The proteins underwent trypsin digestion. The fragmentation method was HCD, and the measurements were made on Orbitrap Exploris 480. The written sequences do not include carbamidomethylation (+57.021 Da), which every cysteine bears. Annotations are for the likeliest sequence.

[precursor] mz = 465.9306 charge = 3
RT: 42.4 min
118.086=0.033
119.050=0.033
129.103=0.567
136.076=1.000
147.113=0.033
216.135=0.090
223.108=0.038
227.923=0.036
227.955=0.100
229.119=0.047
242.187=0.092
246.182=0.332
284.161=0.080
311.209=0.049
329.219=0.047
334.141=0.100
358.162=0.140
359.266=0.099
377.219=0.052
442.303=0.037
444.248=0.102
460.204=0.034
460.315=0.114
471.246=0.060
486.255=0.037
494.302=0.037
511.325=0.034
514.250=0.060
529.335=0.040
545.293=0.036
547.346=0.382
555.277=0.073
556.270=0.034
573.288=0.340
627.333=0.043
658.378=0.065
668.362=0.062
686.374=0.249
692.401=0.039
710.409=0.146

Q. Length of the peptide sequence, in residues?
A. Residue count: 12.

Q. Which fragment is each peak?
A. 118.086 (y1), 136.076 (Imm-Y), 216.135 (b2), 229.119 (ID internal), 242.187 (KI internal), 246.182 (y2), 311.209 (b3-H2O), 329.219 (b3), 358.162 (IDE internal), 359.266 (y3), 442.303 (y4-H2O), 444.248 (b4), 460.315 (y4), 471.246 (IDEL internal), 486.255 (KIDE internal), 529.335 (y5-H2O), 545.293 (a5), 547.346 (y5), 555.277 (b5-H2O), 573.288 (b5), 658.378 (a6), 668.362 (b6-H2O), 686.374 (b6), 692.401 (y6-H2O), 710.409 (y6)

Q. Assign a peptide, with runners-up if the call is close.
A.
1. SKIDELYSTIKV [99%]